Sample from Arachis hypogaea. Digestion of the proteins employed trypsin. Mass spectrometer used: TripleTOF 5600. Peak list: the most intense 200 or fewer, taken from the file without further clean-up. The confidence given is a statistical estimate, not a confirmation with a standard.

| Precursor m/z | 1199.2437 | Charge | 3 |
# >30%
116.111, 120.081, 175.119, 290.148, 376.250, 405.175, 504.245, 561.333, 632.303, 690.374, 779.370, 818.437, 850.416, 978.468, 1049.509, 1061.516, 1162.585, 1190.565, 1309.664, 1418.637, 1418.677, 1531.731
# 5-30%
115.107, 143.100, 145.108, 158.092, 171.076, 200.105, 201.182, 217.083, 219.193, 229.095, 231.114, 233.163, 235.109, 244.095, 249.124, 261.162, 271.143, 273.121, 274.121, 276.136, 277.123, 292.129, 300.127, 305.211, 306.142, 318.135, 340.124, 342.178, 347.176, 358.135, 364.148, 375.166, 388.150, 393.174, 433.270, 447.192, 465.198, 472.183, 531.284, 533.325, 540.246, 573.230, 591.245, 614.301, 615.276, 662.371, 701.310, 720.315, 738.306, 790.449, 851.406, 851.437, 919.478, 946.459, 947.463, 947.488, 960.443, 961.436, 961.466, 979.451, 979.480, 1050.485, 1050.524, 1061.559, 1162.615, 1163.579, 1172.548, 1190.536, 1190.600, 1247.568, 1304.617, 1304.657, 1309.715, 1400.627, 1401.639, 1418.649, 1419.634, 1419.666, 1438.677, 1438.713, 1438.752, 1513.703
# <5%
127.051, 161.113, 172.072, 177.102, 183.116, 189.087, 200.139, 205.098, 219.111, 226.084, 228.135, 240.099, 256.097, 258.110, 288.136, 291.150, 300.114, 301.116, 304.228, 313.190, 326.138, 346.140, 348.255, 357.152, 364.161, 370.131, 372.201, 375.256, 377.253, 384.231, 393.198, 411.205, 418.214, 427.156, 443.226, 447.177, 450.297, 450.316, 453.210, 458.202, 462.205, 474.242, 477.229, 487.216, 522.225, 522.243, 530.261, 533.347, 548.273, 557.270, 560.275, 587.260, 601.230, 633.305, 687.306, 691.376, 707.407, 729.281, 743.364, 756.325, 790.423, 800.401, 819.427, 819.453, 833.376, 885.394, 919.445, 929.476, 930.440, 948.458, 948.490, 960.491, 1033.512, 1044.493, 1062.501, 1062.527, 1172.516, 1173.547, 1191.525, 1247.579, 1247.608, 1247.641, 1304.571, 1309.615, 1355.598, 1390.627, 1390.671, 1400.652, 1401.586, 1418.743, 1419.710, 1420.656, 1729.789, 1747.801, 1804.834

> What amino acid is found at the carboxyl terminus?
R (arginine).

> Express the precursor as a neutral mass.
First m/z − 1.00728, then × 3: 3594.709 Da.

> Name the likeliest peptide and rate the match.
(itraq8)-AGQEQENEGGNIFSGFTSEFLAQAFQVDDR
Assignment confidence: 99%

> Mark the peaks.
ion	m/z
reporter	115.11
reporter	116.11
y1-NH3	158.09
internal TS-H2O	171.08
internal GN	172.07
y1	175.12
internal GF-CO	177.10
internal TS	189.09
internal AQ	200.11
internal NI-CO	200.14
internal GF	205.10
internal SE	217.08
internal AF	219.11
internal EN-H2O	226.08
internal NI	228.14
internal GGN	229.10
internal FT-H2O	231.11
internal FS	235.11
internal QE-H2O	240.10
internal EN	244.10
internal FT	249.12
internal QE	258.11
internal IF	261.16
internal AQA	271.14
y2-NH3	273.12
internal FSG-H2O	274.12
internal FQ	276.14
y2	290.15
y2 M+1	291.15
internal FSG	292.13
internal NEG	301.12
cleaved tag	305.21
internal LAQ	313.19
internal GGNI	342.18
internal QAF	347.18
a1	348.26
internal NEGG	358.14
b1	376.25
b1 M+1	377.25
y3-NH3	388.15
y3	405.18
internal AQAF	418.21
b2	433.27
internal FTSE	465.20
y4-NH3	487.22
y4	504.25
a3	533.35
b3	561.33
y5-H2O	614.30
y5-NH3	615.28
y5	632.30
y5 M+1	633.31
b4	690.37
b4 M+1	691.38
y6	779.37
b5	818.44
y7-NH3	833.38
y7	850.42
a6	919.48
b6-H2O	929.48
b6-NH3	930.44
b6	947.46
b6 M+1	948.46
y8-H2O	960.44
y8-NH3	961.44
y8	978.47
y8 M+1	979.48
b7-NH3	1044.49
y9	1049.51
b7	1061.52
b7 M+1	1062.53
y10	1162.59
y10 M+1	1163.58
b8-H2O	1172.55
b8-H2O M+1	1173.55
b8	1190.57
b9	1247.57
b10	1304.62
y11	1309.66
b11-H2O	1400.63
b11-H2O M+1	1401.64
b11	1418.65
y12	1438.71
b12-H2O	1513.70
b12	1531.73
b14-H2O	1747.80
b15-H2O	1804.83

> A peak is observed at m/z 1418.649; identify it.
m/z: 1418.649 | Ion: b11 | Description: the first 11 residues (AGQEQENEGGN), charge 1+

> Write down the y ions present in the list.
y1, y2, y3, y4, y5, y6, y7, y8, y9, y10, y11 and y12.

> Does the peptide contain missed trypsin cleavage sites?
No missed cleavages.